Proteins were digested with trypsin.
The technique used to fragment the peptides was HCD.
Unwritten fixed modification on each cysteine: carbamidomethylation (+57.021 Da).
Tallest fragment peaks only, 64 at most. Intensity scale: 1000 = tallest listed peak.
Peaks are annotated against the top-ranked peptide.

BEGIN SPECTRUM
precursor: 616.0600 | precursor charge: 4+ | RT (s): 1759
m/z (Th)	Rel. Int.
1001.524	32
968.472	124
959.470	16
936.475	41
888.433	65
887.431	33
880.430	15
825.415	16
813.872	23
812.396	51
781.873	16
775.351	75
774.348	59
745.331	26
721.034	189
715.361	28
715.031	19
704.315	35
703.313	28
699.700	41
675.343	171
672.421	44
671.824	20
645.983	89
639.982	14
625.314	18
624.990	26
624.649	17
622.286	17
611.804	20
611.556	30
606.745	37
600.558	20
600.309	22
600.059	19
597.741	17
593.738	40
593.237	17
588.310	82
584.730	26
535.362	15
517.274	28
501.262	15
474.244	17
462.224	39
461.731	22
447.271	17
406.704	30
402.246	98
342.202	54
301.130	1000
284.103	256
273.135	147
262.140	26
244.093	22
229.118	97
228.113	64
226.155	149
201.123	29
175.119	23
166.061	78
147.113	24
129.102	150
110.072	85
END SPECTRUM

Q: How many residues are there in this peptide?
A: The peptide has 21 residues.

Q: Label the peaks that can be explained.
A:
- H immonium, 110.072
- y1, 175.119
- int. DL-CO, 201.123
- int. PK, 226.155
- int. DL, 229.118
- a2, 273.135
- b2, 301.130
- y3, 402.246
- y7++, 406.704
- int. PVLH, 447.271
- y8-H2O++, 461.731
- y8-NH3++, 462.224
- y4, 517.274
- int. PKPVL, 535.362
- y5, 588.310
- parent-CH4SO++++, 600.059
- parent-CH4SO++++ M+1, 600.309
- parent-CH4SO++++ M+2, 600.558
- parent-H2O++++, 611.556
- parent-NH3++++, 611.804
- y11++, 622.286
- y17+++, 645.983
- y12++, 671.824
- int. PKPVLH, 672.421
- y6, 675.343
- y19+++, 721.034
- y13++, 745.331
- y14-CH4SO++, 781.873
- y7, 812.396
- y14++, 813.872
- b14++, 825.415
- y17-CH4SO++, 936.475
- y17-H2O++, 959.470
- y17++, 968.472

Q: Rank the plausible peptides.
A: YHPKPVLHM[Oxidation]VSSEQHSADLNR
Conf.: secure, 99%
Close rivals: none

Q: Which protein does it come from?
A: Tyrosine-protein phosphatase non-receptor type 12 (PTPN12, Q05209), residues 387 to 407.

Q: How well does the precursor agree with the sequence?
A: Theoretical m/z = 616.0565, thus error = +5.7 ppm.

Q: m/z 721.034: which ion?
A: The ion y19+++ accounts for m/z 721.034: the last 19 residues (PKPVLHMVSSEQHSADLNR), charge 3+.